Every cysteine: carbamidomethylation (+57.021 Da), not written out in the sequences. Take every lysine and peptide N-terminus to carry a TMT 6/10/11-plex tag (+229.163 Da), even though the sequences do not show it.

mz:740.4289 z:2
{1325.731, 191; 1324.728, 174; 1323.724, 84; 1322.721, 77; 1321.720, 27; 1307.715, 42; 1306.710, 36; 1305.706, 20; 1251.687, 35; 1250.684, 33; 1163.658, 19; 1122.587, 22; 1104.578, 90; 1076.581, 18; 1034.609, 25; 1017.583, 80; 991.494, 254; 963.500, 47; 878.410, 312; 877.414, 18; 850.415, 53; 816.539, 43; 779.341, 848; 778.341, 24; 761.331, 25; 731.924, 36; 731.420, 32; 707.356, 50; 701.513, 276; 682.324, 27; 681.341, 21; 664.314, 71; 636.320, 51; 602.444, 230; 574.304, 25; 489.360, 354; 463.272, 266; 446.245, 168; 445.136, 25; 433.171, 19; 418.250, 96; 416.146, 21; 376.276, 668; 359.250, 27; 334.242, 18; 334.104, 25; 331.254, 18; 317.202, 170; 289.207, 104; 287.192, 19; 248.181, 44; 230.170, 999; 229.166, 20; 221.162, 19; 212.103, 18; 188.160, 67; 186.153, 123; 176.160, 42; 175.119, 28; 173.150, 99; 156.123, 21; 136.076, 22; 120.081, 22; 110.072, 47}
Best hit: SEW(diox)DVLLK
Posterior probability: 90%
Next best: n/a
Chemical formula: C62[13C]8H112N12[15N]2O20; Monoisotopic mass: 1478.8386 Da; Cleavages seen: 7 of 7; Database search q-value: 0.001; Observed mass: 1478.843 Da
Fragment ions: 230.170 (tag ion), 289.207 (a1), 317.202 (b1), 334.104 (internal-W(diox)D), 359.250 (y1-NH3), 376.276 (y1), 418.250 (a2), 433.171 (internal-W(diox)DV), 446.245 (b2), 489.360 (y2), 602.444 (y3), 636.320 (a3), 664.314 (b3), 701.513 (y4), 731.420 (parent-H2O^2), 731.924 (parent-H2O^2 iso1), 761.331 (b4-H2O), 779.341 (b4), 816.539 (y5), 850.415 (a5), 878.410 (b5), 963.500 (a6), 991.494 (b6), 1017.583 (y6-NH3), 1034.609 (y6), 1076.581 (a7), 1104.578 (b7), 1163.658 (y7)

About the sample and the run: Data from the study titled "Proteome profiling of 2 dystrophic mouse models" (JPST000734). The biological material was derived from Mus musculus. Sample conditions: strain: C57BL/6 background; material: tibialis anterior muscle; health: mixed: healthy and Duchenne muscular dystrophy models; time: 16 weeks of age; multiplexed genotypes: wild type, mdx, mdx52 (3 mice each); fraction: IEF fraction 36. Cleaved with trypsin. Precursors were fragmented using HCD; instrument: Q Exactive.